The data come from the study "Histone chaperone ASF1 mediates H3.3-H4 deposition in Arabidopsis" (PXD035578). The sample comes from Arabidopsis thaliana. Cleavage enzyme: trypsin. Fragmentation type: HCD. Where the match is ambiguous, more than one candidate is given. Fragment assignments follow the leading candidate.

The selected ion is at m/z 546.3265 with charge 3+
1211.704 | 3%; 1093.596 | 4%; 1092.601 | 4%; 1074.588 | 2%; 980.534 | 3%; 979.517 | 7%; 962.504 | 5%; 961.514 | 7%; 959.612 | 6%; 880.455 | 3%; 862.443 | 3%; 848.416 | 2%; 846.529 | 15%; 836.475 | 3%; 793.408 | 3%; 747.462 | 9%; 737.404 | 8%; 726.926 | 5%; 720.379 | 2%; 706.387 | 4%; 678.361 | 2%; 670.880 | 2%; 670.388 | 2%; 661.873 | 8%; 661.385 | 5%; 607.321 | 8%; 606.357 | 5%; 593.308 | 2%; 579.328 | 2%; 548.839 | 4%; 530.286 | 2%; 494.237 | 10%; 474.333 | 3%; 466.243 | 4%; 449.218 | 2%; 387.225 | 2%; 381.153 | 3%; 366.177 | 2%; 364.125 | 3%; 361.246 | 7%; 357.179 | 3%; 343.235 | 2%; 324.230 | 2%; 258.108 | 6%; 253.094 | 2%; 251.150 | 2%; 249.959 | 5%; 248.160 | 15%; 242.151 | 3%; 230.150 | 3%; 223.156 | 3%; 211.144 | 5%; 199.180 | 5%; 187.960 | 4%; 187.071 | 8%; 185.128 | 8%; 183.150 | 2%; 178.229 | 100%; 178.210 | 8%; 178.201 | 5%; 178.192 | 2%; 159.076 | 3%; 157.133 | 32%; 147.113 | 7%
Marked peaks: y1 147.113, y2 248.160, y3 361.246, y4 474.333, y7 747.462, y8 846.529, y9 959.612, y10++ 548.839, y11 1211.704, y11++ 606.357, y12++ 670.388, y13++ 726.926, b2 185.128, b6 678.361, y2-H2O 230.150, y3-H2O 343.235, y12-H2O++ 661.385, y12-NH3++ 661.873, b7-H2O++ 387.225, a2 157.133, int DHI 366.177, int QDH 381.153, int IQDH 494.237
Peptide: ALIQDHIVSSVLLTK 0.99
Calculated monoisotopic mass: 1635.9560 Da | Precursor error: +1.0 ppm | Matched intensity: 39% | Bonds covered: 11 of 14 | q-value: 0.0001 | Observed mass: 1635.958 Da | Residues the ladder does not order: A1-L2, S9-V11
Likely interfering peptide: DAAVMAFLQK [z=2] - b2 187.071, b3 258.108, b4 357.179, y6 737.404, y7 836.475